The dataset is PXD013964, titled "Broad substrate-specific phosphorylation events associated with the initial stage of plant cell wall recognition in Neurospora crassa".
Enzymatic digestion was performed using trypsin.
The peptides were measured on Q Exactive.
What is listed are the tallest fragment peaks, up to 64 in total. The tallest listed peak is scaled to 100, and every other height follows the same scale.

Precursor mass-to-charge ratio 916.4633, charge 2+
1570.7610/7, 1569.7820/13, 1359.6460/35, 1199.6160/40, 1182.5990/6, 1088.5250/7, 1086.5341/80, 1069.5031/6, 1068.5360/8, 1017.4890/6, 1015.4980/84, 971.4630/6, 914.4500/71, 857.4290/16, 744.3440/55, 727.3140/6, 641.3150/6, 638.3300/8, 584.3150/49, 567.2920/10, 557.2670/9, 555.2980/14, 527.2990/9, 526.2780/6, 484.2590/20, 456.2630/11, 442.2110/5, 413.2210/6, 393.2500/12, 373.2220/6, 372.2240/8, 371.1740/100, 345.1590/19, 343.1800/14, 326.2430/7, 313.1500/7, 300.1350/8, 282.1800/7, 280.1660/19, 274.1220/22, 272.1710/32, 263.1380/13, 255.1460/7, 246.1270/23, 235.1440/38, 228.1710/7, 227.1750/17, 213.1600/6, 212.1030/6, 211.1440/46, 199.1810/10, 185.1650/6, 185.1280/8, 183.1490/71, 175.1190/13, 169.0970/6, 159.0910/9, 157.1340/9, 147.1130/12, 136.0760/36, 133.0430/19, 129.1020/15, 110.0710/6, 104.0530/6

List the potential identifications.
1. YVPLC(cam)LATGIC(cam)PNTPR: 0.99

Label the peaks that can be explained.
133.0430 Imm-C(cam) | 136.0760 Imm-Y | 157.1340 internal LA-CO | 175.1190 y(1) | 183.1490 internal PL-CO | 185.1280 internal LA | 211.1440 internal PL | 212.1030 internal PN | 235.1440 a(2) | 246.1270 internal LC(cam)-CO | 255.1460 y(2)-NH3 | 263.1380 b(2) | 272.1710 y(2) | 274.1220 internal LC(cam) | 313.1500 internal PNT | 345.1590 internal C(cam)LA | 371.1740 internal PLC(cam) | 373.2220 y(3) | 484.2590 internal PLC(cam)L | 555.2980 internal PLC(cam)LA | 567.2920 y(5)-NH3 | 584.3150 y(5) | 727.3140 y(6)-NH3 | 744.3440 y(6) | 857.4290 y(7) | 914.4500 y(8) | 1015.4980 y(9) | 1069.5031 y(10)-NH3 | 1086.5341 y(10) | 1182.5990 y(11)-NH3 | 1199.6160 y(11) | 1359.6460 y(12) | 1569.7820 y(14)

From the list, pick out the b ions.
b2.

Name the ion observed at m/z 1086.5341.
m/z 1086.5341 corresponds to y(10), i.e. the last 10 residues (ATGICPNTPR), charge 1+.

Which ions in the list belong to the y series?
y1, y2, y3, y5, y6, y7, y8, y9, y10, y11, y12 and y14.

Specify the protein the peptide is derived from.
Glycosyltransferase 2-like domain-containing protein (NCU08226, Q7S3L7), residues 463 to 478.